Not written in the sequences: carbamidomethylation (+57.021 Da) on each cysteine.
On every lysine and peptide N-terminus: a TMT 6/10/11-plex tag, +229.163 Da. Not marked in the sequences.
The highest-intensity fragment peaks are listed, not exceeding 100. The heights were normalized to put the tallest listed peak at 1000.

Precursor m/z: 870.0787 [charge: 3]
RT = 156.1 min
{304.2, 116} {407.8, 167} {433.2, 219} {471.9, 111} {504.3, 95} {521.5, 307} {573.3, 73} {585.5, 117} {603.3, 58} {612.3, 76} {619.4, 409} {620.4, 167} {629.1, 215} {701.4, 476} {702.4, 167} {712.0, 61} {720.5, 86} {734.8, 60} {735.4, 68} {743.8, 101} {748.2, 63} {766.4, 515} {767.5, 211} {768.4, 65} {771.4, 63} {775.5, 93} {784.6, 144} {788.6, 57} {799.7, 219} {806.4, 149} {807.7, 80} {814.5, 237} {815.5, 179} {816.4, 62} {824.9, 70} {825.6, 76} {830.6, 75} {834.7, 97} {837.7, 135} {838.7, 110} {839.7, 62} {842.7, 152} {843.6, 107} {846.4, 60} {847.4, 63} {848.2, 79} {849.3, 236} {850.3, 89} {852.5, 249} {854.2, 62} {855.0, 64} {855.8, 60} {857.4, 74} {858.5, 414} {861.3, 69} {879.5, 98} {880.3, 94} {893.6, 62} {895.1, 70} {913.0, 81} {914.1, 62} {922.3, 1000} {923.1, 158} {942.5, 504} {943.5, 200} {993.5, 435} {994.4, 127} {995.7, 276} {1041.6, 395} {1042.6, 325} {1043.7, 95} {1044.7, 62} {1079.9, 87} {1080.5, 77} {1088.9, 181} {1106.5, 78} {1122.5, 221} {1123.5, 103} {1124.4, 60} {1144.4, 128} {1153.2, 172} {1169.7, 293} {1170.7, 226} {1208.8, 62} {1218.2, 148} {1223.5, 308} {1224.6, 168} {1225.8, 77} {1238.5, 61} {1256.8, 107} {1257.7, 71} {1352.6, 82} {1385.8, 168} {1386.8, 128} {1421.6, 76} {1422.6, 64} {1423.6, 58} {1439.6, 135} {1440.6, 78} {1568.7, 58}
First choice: N(deam)DLQLQVQSETENLM(ox)DAEER (highly likely)
Mods: deamidation on N1 and oxidation on M15; Theoretical neutral mass: 2607.2173 Da; Precursor mass error: -1.2 ppm; Intensity explained: 65%; Bonds covered: 16 of 19; From protein: Myosin, heavy polypeptide 13, skeletal muscle (Myh13, B1AR69); Location: 889-908; Taxon: Mus musculus
Labelled peaks: 922.3 b14^2, 766.4 y6, 942.5 b6, 701.4 b4, 993.5 y8, 619.4 y5, 1041.6 b7, 1042.6 b7 isotope, 1223.5 y10, 521.5 b7^2, 1169.7 b8, 995.7 b15^2, 814.5 b5, 1170.7 b8 isotope, 1122.5 y9, 433.2 y3, 629.1 b9^2, 767.5 y6 isotope, 943.5 b6 isotope, 1088.9 b17^2, 1153.2 b18^2, 1385.8 b10, 1224.6 y10 isotope, 702.4 b4 isotope, 620.4 y5 isotope, 784.6 y13^2, 1439.6 y12, 1386.8 b10 isotope, 994.4 y8 isotope, 585.5 b8^2, 304.2 y2, 471.9 b6^2, 1256.8 b9, 1123.5 y9 isotope, 879.5 y7, 504.3 y4, 775.5 y13-18^2, 720.5 y12^2, 1352.6 y11, 913.0 b14-18^2, 1440.6 y12 isotope, 612.3 y10^2, 1421.6 y12-18, 573.3 b3, 1257.7 b9 isotope, 824.9 y14-18^2, 603.3 y10-18^2

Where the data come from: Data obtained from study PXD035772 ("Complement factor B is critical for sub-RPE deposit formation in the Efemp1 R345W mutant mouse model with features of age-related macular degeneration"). The analysed material came from Mus musculus. Proteins were proteolysed with trypsin. Instrument = Orbitrap Fusion Lumos; fragmentation = CID. The fragment scans are low resolution (about ±0.5 m/z).